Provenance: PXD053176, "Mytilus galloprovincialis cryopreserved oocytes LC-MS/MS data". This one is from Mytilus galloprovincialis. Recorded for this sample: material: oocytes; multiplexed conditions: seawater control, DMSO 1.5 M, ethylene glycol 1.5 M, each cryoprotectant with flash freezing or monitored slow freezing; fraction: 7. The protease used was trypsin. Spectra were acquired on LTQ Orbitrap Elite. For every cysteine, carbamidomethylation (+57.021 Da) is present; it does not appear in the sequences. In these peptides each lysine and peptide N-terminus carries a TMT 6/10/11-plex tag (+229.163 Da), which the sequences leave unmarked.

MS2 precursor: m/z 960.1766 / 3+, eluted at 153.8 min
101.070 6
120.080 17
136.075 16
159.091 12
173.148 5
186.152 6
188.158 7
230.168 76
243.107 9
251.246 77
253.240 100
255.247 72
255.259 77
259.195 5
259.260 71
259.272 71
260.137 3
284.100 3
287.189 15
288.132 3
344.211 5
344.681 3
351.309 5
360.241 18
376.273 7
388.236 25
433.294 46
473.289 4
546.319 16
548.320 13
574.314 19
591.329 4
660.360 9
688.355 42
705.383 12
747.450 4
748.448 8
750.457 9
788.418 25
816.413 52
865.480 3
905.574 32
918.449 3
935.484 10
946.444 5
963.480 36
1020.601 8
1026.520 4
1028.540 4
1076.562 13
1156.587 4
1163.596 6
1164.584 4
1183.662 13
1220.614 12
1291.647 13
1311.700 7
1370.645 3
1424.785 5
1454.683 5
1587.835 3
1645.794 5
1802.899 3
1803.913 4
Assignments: y1 +K = 376.273, y2 +G = 433.294, y3 +N(deam) = 548.320, y4 +K = 905.574, y5 +D = 1020.601, y6 +Y = 1183.662, b1 +G = 287.189, b2 +T = 388.236, b3 +W = 574.314, b4 +N = 688.355, b5 +Q = 816.413, b6 +F = 963.480, b7 +L = 1076.562, b8 +S = 1163.596, b9 +G = 1220.614, b10 +A = 1291.647, a1 = 259.195, a2 = 360.241, a3 = 546.319, a4 = 660.360, a5 = 788.418, a6 = 935.484, immonium Q = 101.070, immonium F = 120.080, immonium Y = 136.075, immonium W = 159.091, cleaved tag = 230.168
Interpretation: GTWNQFLSGAYLQYDKN(deam)GK
Probability correct: 99%
PTMs: deamidation on N17 | Calculated monoisotopic mass: 2877.5270 Da | Share of listed intensity explained: 47% | Cleavages seen: 16 of 18 | Neutral mass: 2877.508 Da | Stretches of unproven order: Y11-Q13